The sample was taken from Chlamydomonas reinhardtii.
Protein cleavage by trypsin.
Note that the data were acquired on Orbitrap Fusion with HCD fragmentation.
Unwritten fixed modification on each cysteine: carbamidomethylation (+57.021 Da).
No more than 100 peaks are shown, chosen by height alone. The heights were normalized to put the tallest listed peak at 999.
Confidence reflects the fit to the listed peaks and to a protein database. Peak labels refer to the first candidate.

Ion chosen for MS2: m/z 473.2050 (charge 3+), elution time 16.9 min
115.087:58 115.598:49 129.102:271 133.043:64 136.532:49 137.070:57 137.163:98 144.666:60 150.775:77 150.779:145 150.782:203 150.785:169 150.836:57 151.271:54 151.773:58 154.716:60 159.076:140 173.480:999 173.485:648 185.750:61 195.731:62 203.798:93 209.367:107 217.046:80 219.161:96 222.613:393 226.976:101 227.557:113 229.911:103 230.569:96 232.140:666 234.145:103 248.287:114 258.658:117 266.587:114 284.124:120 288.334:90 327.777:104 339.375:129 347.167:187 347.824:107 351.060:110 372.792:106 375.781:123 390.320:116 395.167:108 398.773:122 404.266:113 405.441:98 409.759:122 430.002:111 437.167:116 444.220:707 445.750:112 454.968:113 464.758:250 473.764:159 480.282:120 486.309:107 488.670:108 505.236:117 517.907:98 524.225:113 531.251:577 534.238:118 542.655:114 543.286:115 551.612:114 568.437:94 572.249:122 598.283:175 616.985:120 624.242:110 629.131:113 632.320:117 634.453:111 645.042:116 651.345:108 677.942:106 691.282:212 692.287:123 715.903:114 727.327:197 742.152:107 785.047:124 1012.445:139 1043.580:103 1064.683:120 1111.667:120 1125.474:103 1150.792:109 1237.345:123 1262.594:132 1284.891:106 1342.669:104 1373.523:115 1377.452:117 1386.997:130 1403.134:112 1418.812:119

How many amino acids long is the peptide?
It contains 13 residues.

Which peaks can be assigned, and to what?
y2 +GR at 232.14; y3 +D at 347.17; y4 +P at 444.22; y4²⁺ at 222.61; y5 +S at 531.25; y6 +C at 691.28; b6 at 598.28; b7 +E at 727.33; a2 at 159.08; int GPE at 284.12; Imm-C(cam) at 133.04; y6 13C at 692.29

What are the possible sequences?
DAKGPEECSPDGR, probability 99%

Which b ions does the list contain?
b6 and b7.

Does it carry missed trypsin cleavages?
1, C-terminal to K3.